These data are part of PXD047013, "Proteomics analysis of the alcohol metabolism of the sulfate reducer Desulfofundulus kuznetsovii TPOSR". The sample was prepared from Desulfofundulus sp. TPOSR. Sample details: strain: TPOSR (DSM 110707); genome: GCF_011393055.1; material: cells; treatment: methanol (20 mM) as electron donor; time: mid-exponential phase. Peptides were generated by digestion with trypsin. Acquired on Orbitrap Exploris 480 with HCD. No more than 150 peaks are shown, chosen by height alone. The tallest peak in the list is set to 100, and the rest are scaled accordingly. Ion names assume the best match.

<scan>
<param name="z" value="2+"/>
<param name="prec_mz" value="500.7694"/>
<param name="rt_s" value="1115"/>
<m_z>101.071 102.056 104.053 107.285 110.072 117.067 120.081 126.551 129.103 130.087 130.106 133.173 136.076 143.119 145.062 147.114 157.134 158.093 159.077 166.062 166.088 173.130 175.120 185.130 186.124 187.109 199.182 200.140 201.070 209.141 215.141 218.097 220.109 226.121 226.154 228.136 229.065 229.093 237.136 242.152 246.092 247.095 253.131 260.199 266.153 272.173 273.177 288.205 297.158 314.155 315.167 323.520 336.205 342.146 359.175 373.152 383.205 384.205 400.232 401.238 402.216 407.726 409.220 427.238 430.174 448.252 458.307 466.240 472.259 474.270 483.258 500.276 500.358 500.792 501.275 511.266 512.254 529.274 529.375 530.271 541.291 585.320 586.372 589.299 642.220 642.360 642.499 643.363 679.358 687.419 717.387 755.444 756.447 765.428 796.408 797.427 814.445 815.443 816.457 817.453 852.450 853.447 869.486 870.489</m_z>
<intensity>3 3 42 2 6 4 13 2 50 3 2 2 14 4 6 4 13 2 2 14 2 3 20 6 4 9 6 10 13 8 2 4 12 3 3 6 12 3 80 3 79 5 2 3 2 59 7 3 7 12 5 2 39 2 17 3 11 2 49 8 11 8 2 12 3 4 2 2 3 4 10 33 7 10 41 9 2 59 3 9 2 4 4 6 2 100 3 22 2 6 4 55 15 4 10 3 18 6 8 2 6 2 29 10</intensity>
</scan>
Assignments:
| m/z | ion |
|---|---|
| 642.360 | y5 |
| 246.092 | b2 |
| 529.274 | y4 |
| 755.444 | y6 |
| 400.232 | y3 |
| 104.053 | Imm-M |
| 869.486 | y7 |
| 643.363 | y5 isotope |
| 175.120 | y1 |
| 359.175 | b3 |
| 756.447 | y6 isotope |
| 229.065 | b2-NH3 |
| 383.205 | y3-NH3 |
| 200.140 | NI-CO internal |
| 870.489 | y7 isotope |
| 511.266 | y4-H2O |
| 401.238 | y3 isotope |
| 228.136 | NI internal |
| 247.095 | b2 isotope |
| 218.097 | a2 |
| 102.056 | Imm-E |
| 101.071 | Imm-Q |
| 226.121 | PQ internal |
| 472.259 | b4 |
| 342.146 | b3-NH3 |
| 384.205 | y3-NH3 isotope |
| 158.093 | y1-NH3 |
Candidate peptides:
1. MNIIEPQR (99%)
Molecular formula: C42H73N13O13S | Calculated monoisotopic mass: 999.5172 Da | Precursor mass error: +7.1 ppm | Share of listed intensity explained: 46% | Cleavages seen: 6 of 7 | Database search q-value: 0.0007 | Measured neutral mass: 999.524 Da | Order not shown by the fragments: P6-Q7